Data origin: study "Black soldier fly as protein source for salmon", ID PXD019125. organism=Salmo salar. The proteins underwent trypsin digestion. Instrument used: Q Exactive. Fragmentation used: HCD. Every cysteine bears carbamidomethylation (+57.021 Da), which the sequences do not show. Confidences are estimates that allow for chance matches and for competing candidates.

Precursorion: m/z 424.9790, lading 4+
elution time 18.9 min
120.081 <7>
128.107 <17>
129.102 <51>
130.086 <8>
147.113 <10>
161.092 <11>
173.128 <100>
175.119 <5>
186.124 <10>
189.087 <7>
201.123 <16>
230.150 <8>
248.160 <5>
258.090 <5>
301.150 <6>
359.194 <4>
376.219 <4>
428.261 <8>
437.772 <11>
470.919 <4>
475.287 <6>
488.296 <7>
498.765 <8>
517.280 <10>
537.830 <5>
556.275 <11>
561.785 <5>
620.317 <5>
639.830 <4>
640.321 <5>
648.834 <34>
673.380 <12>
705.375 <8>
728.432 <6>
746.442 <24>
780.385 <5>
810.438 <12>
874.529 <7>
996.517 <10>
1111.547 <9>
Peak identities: 147.113 (y1 +K) | 517.280 (y4 +PCL) | 673.380 (y5 +R) | 810.438 (y6 +H) | 996.517 (y7 +W) | 498.765 (y7++) | 1111.547 (y8 +D) | 556.275 (y8++) | 648.834 (y10++ +GK) | 705.375 (y11++ +L) | 201.123 (b2 +VT) | 129.102 (y1-H2O) | 130.086 (y1-NH3) | 639.830 (y10-H2O++) | 640.321 (y10-NH3++) | 173.128 (a2) | 161.092 (internal-TS-CO) | 186.124 (internal-GK) | 189.087 (internal-TS) | 258.090 (internal-PC) | 301.150 (internal-GKD) | 359.194 (internal-TSLG)
Ranking:
1) VTSLGKDWHRPCLK: 99%
Mods: only the fixed ones; Formula: C75H121N23O20S; Precursor mass error: -0.6 ppm; Bonds covered: 9 of 13; Protein: Cysteine-rich protein 1 (CRIP1, C0H7Q9); Position in protein: 68-81; Taxon: Salmo salar; Order not fixed by the main ion series: V1-T2, G5-K6, P11-L13
Likely co-fragmented peptide: SLVTKGTLVQTK, charge 3, m/z 425.59; its peaks: 248.160 (y2) | 376.219 (y3) | 475.287 (y4) | 746.442 (y7) | 874.529 (y8)